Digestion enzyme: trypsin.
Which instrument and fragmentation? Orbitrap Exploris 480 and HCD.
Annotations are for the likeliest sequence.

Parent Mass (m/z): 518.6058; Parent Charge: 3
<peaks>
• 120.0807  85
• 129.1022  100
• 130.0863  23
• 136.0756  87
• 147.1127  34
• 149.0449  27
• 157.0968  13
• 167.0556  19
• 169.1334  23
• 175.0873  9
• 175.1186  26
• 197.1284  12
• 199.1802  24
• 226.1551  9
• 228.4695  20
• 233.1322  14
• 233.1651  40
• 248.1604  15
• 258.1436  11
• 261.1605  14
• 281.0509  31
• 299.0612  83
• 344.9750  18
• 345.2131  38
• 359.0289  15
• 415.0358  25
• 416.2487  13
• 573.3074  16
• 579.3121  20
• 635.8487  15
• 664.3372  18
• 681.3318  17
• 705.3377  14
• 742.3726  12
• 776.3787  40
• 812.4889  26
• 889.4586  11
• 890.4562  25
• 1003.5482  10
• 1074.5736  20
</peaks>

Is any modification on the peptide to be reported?
Negative.

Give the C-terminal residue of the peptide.
The residue is lysine (K).

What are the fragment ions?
[(147.1127, "y1"), (248.1604, "y2"), (345.2131, "y3"), (416.2487, "y4"), (579.3121, "y5"), (742.3726, "y6"), (129.1022, "y1-H2O"), (130.0863, "y1-NH3"), (681.3318, "b6-H2O"), (136.0756, "immonium Y")]

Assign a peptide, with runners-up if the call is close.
{"VNKPMELYYAPTK": "high, 99%"}